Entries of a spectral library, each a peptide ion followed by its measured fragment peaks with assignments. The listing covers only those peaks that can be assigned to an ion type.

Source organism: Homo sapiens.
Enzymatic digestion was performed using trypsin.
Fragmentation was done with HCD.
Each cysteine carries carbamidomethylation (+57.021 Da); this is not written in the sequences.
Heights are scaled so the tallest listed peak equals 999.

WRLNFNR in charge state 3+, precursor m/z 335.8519
112.088 157 imm R-NH3
120.082 583 imm F
157.109 99 y1-H2O
158.093 125 y1-NH3
159.092 440 imm W
163.585 146 b2-NH3^2
175.120 545 y1
272.136 313 y2-NH3
289.163 435 y2
326.162 267 b2-NH3
343.189 235 b2
384.238 168 internal RLN
401.721 542 y6-NH3^2
410.235 999 y6^2
436.231 405 y3
456.273 105 b3
531.306 93 internal RLNF
533.248 156 y4-NH3
550.276 257 y4
553.291 125 b4-NH3
570.318 186 b4
646.336 246 y5-NH3
663.360 323 y5
Reliability: 99%

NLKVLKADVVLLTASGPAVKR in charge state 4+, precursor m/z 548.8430
141.102 213 internal PA-CO
169.097 291 internal PA
175.118 751 y1
185.164 397 internal VL-CO
199.180 336 internal LL-CO
200.139 999 a2
213.159 293 internal VL
227.174 224 internal LL
228.134 390 b2
285.689 671 y5^2
314.200 409 y6^2
357.715 390 y7^2
393.233 279 y8^2
402.282 205 y3
441.775 202 b8^2
443.758 435 y9^2
455.297 249 b4
473.317 376 y4
500.299 297 y10^2
556.845 258 y11^2
568.381 337 b5
570.372 765 y5
597.381 301 b11^2
627.392 756 y6
714.424 962 y7
785.461 527 y8
886.507 545 y9
Reliability: 99%

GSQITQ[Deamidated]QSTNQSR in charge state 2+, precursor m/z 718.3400
101.071 999 imm Q
175.118 90 y1
255.109 180 b3-H2O
262.151 79 y2
273.119 480 b3
358.208 124 a4
386.204 95 b4
504.252 104 y4
605.301 110 y5
692.333 469 y6
820.383 409 y7
949.429 367 y8
1050.484 965 y9
1163.545 147 y10
Reliability: 98%